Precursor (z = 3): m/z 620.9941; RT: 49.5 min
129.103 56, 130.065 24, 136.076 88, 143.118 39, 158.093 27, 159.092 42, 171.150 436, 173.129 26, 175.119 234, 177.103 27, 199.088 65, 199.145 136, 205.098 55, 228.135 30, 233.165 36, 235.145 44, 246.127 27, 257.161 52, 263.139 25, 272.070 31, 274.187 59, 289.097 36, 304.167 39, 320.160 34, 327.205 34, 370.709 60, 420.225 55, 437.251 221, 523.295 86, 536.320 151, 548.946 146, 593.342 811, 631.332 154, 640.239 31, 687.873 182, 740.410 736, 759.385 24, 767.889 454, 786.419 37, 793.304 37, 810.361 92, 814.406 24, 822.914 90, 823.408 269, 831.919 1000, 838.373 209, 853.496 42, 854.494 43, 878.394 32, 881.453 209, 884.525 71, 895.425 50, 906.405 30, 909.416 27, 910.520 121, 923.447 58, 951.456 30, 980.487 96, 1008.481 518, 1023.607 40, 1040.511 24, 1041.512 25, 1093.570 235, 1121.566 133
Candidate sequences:
1. KKSGGFQSMGLSYPVFK (moderate)
Fragment annotation:
* 129.103 = b_2^2
* 136.076 = imm. Y
* 327.205 = b_3-NH3
* 370.709 = y_6^2
* 740.410 = y_6
* 759.385 = y_14^2
* 853.496 = y_7
* 854.494 = y_7+i
* 910.520 = y_8
* 951.456 = b_9
* 1008.481 = b_10
* 1121.566 = b_11

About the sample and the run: The sample derives from Homo sapiens. Experimental condition: material: lens fiber cells; extract: urea-insoluble fraction. enzyme=trypsin. MS/MS on Q Exactive, fragmentation by HCD.